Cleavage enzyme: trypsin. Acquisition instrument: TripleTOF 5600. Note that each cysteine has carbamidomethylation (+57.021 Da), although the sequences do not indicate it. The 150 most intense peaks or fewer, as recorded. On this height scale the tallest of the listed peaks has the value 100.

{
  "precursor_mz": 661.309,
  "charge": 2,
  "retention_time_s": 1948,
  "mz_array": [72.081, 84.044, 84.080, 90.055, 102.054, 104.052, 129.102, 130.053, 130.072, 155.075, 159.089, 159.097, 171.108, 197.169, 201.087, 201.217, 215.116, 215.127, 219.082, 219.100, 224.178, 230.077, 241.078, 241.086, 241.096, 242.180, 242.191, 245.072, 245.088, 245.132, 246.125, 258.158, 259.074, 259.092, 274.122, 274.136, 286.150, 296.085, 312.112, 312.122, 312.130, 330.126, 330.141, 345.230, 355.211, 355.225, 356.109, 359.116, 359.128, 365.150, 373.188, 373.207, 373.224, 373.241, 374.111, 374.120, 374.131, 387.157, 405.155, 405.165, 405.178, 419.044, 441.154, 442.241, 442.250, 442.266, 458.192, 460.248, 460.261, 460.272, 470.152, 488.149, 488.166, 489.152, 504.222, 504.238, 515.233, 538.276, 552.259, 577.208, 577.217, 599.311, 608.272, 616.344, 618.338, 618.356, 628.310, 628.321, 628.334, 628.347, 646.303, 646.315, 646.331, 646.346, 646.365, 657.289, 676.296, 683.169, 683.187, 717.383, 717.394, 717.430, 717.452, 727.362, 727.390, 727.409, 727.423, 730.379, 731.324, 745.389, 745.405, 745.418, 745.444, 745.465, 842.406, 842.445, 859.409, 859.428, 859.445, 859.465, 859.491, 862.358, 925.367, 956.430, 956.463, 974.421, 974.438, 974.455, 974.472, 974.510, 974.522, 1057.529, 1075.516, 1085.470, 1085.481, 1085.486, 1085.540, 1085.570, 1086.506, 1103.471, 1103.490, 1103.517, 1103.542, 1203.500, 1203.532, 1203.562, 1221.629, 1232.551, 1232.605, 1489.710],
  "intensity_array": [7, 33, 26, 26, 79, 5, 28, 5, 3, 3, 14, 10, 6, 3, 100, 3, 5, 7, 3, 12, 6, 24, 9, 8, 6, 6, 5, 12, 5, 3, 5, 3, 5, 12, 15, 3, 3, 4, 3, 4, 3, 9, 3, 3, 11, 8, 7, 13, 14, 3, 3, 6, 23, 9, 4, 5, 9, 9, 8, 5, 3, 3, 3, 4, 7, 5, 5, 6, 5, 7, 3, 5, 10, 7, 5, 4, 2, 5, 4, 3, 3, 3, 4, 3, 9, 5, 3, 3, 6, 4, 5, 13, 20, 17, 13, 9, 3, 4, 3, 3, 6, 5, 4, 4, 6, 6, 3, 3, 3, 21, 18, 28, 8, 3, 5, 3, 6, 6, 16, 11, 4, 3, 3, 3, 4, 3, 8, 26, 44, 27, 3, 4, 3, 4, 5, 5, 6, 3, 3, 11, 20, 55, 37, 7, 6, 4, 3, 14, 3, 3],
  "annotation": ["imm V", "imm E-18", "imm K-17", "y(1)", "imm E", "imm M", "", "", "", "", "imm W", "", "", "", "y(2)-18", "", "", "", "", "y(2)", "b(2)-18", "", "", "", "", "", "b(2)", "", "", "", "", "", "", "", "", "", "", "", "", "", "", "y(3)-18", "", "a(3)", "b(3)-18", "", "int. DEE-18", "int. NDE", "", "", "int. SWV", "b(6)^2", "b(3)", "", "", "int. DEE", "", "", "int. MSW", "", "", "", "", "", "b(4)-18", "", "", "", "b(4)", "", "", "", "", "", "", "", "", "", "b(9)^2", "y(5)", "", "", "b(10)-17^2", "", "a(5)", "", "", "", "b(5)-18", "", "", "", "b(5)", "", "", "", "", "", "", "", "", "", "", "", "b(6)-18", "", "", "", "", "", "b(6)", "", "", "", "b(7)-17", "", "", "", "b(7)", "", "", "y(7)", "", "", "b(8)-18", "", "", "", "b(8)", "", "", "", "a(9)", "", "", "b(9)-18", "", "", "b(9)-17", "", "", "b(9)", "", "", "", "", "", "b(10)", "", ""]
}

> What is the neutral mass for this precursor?
A neutral mass of 1320.603 Da follows from (m/z − 1.00728) × 2.

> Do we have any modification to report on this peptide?
The answer is no.

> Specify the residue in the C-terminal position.
Alanine, written A.

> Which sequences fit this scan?
KLMSWVNDEEA - 99%

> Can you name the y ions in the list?
y1, y2, y5 and y7.

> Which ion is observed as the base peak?
Peak at m/z 201.087, assigned y(2)-18: the last 2 residues (EA), charge 1+ after loss of water.